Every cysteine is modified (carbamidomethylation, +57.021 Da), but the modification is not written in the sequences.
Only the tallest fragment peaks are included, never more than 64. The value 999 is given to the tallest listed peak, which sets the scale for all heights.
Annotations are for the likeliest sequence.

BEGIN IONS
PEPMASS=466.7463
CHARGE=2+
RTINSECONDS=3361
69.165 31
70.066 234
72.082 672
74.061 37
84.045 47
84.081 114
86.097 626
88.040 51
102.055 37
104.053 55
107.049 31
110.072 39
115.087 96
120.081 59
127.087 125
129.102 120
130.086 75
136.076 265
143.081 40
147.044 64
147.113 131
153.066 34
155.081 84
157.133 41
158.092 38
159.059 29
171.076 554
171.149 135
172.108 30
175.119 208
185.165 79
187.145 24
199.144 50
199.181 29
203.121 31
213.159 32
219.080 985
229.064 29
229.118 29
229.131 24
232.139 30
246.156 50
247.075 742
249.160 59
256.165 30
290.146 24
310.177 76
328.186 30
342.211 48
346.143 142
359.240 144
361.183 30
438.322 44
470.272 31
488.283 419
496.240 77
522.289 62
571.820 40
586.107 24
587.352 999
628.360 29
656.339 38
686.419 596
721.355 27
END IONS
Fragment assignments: 175.119 [y1]; 246.156 [y2]; 359.240 [y3]; 488.283 [y4]; 587.352 [y5]; 686.419 [y6]; 247.075 [b2]; 346.143 [b3]; 158.092 [y1-NH3]; 229.131 [y2-NH3]; 342.211 [y3-NH3]; 470.272 [y4-H2O]; 229.064 [b2-H2O]; 88.040 [a1]; 219.080 [a2]; 171.149 [int(VV-CO)]; 199.144 [int(VV)]; 229.118 [int(VE)]; 310.177 [int(VVE-H2O)]; 328.186 [int(VVE)]; 72.082 [immonium V]; 84.045 [immonium E-H2O]; 86.097 [immonium L/I]; 102.055 [immonium E]; 104.053 [immonium M]
Interpretation: DMVVELAR (0.99)
Elemental formula: C39H69N11O13S | Calculated mass: 931.4797 Da | Matched intensity: 68% | Bonds covered: 6 of 7 | Precursor neutral mass: 931.478 Da | Residues the ladder does not order: D1-M2

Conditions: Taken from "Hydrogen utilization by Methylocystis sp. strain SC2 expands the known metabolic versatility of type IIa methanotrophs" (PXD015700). This one is from Methylocystis hydrogenophila. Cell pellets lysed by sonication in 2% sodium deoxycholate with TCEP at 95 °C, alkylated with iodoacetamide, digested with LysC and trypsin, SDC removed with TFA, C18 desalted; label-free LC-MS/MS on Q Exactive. Recorded for this sample: strain: SC2; material: cells. The enzyme used for digestion was trypsin. Measured on Q Exactive.